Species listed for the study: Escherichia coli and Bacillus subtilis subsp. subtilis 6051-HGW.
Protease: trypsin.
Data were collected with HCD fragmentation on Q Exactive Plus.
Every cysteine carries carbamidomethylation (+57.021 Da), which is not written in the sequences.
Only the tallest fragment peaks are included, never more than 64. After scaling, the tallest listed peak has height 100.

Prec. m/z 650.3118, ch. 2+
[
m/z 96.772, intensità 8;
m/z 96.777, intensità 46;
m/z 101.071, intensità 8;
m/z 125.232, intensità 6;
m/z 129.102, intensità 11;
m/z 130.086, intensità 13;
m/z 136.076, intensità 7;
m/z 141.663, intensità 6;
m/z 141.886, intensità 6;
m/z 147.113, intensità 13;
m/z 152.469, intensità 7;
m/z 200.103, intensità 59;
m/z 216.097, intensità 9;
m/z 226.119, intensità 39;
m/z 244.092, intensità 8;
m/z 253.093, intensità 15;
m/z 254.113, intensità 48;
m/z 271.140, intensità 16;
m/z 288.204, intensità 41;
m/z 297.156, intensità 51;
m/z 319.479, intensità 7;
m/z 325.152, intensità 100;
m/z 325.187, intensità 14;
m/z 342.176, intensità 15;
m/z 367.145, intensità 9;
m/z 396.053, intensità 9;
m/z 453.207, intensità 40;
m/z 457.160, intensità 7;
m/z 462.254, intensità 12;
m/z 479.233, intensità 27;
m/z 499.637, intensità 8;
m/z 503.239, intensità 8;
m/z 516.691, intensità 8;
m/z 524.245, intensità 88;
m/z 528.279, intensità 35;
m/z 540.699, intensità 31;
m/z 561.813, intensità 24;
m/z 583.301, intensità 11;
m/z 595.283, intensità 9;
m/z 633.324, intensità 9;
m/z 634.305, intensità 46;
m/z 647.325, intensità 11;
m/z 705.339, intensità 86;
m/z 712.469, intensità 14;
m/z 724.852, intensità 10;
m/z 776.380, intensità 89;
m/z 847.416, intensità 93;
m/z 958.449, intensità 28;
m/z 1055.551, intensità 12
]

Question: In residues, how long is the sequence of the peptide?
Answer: 14 residues.

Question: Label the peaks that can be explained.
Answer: {"147.113": "y1 +K", "462.254": "y4 +SLD", "634.305": "y6 +GD", "705.339": "y7 +A", "776.380": "y8 +A", "847.416": "y9 +A", "254.113": "b3 +[Gln->pyro-Glu]-QAA", "325.152": "b4 +A", "453.207": "b5 +Q", "524.245": "b6 +A", "595.283": "b7 +A", "129.102": "y1-H2O", "130.086": "y1-NH3", "958.449": "y10-NH3", "479.233": "y10-H2O^2", "226.119": "a3", "297.156": "a4", "200.103": "int(AQ)", "244.092": "int(AGD)", "271.140": "int(AAQ)", "342.176": "int(AAAQ)", "101.071": "immonium Q"}

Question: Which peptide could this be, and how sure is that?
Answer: [Gln->pyro-Glu]-QAAAQAAAGDSLDK (very strong, 99%)

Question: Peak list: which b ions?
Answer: b3, b4, b5, b6 and b7.

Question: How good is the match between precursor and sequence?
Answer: Taking 650.3124 as the calculated m/z, the error equals -0.9 ppm.

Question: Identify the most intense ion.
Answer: The ion at m/z 325.152 is b4, corresponding to the first 4 residues (QAAA), charge 1+.

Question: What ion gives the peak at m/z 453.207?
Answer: m/z 453.207 is identified as b5, representing the first 5 residues (QAAAQ), charge 1+.